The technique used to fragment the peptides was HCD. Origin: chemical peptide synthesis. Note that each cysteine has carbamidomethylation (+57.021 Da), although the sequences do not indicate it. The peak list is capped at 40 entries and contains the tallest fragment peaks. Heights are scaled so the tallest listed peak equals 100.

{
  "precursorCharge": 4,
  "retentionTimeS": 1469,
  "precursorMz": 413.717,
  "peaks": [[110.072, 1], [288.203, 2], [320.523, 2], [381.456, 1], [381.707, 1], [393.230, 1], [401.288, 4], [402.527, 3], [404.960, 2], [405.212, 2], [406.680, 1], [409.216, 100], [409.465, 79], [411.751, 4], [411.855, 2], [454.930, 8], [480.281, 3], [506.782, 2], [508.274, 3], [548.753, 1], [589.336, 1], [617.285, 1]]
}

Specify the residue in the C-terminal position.
R, arginine.

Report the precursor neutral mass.
(m/z − 1.00728) × 4 = 1650.839 Da.

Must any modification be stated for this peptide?
No, none.

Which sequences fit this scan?
  ECGKAFHVNAHLIR, 99%

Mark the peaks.
110.072 is immonium H, 288.203 is y2, 320.523 is y8^3+, 381.456 is y13^4+, 381.707 is y13^4+ isotope, 401.288 is y3, 406.680 is b7-H2O^2+, 409.216 is prec-H2O^4+, 409.465 is prec-NH3^4+, 411.751 is y7^2+, 454.930 is y12^3+, 480.281 is y8^2+, 508.274 is y13^3+, 548.753 is b10-H2O^2+, 589.336 is y10^2+, 617.285 is b11-H2O^2+